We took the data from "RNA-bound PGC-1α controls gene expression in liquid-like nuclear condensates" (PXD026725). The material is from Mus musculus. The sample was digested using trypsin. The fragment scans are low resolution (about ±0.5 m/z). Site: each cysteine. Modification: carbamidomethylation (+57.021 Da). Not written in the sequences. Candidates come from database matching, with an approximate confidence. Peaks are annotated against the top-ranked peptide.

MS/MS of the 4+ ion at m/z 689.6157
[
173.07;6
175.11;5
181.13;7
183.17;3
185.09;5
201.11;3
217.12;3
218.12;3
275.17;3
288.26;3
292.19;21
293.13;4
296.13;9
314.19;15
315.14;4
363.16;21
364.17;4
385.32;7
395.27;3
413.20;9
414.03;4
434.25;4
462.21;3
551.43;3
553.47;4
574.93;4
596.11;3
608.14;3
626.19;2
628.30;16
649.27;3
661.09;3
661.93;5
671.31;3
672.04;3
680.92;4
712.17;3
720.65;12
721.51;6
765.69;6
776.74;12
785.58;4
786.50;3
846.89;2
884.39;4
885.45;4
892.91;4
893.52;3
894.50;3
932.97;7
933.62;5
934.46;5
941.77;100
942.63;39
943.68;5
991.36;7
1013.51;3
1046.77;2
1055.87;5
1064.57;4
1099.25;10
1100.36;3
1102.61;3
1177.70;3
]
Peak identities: 175.11 (y1 +R); 288.26 (y2 +L); 553.47 (y5 +PPA); 672.04 (y12 2+); 720.65 (y13 2+ +P); 941.77 (y17 2+); 1099.25 (y20 2+ +SEV); 292.19 (b2 +YQ); 363.16 (b3 +A); 462.21 (b4 +V); 275.17 (b2-NH3); 628.30 (b6-H2O or y17 3+); 364.17 (b3 M+1)
What it could be:
1) YQAVPSEVPSEEPKVATAYRPPALR 99%
Mods: none; Chemical formula: C124H195N33O38; Mass error: -0.1 ppm; Intensity explained: 44%; Cleavages seen: 10 of 24; Source protein: Eukaryotic translation initiation factor 2A (Eif2a, Q8BJW6); Protein's organism: Mus musculus; Observed mass: 2754.434 Da; Order not fixed by the main ion series: Y1-Q2, S6-V8, P9-E12, K14-R20, P21-A23